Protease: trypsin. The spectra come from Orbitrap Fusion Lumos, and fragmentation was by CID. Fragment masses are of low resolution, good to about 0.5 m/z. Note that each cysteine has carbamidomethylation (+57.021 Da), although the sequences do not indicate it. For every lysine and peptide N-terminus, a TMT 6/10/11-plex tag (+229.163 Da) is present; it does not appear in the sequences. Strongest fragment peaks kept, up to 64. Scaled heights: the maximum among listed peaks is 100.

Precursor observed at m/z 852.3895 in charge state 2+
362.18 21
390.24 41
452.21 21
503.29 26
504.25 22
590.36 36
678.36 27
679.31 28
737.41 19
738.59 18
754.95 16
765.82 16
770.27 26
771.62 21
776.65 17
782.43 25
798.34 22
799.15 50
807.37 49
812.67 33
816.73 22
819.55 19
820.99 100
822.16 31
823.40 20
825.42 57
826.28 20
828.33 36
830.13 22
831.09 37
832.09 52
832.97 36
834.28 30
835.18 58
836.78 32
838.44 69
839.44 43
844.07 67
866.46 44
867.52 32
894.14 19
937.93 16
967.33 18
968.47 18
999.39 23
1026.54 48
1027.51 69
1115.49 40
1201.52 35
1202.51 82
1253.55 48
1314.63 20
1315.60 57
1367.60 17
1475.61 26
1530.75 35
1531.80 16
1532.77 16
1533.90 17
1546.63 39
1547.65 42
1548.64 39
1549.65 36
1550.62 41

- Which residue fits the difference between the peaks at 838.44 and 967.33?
  Taking the difference yields 128.89, in agreement with glutamate (E), residue mass 129.04.

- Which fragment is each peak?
  452.21 = y3, 678.36 = y5, 838.44 = y6, 967.33 = y7, 1201.52 = y9, 1314.63 = y10, 390.24 = b1, 503.29 = b2, 590.36 = b3, 737.41 = b4, 866.46 = b5, 1026.54 = b6, 362.18 = a1, 839.44 = y6 13C

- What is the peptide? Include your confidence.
  1. CLSFECPENYR (prob. 0.99)